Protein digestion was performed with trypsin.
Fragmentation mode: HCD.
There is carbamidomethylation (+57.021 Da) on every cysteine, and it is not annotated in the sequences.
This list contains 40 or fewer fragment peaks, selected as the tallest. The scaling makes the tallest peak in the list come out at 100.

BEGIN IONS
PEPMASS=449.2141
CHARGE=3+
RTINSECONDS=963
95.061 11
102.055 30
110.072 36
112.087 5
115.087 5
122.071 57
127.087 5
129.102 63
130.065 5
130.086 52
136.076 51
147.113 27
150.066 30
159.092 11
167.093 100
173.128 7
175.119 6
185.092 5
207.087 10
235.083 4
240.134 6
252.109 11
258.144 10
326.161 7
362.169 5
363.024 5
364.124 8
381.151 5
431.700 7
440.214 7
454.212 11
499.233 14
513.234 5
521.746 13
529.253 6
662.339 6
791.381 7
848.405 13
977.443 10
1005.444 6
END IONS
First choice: RHGEWGPSYEK 90%
PTMs: none | Calculated mass: 1344.6211 Da | Mass error: -0.5 ppm | Cleavages seen: 3 of 10 | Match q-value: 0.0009 | Residues the ladder does not order: R1-G6, P7-S8, Y9-E10
Assigned peaks: {"147.113": "y1", "362.169": "b6^2", "454.212": "b8^2", "129.102": "y1-18", "130.086": "y1-17", "258.144": "y2-18", "130.065": "y2-17^2", "848.405": "y7-18", "977.443": "y8-18", "167.093": "b3-18^2", "185.092": "int. PS", "102.055": "Imm-E", "110.072": "Imm-H", "112.087": "Imm-R-17", "136.076": "Imm-Y", "159.092": "Imm-W"}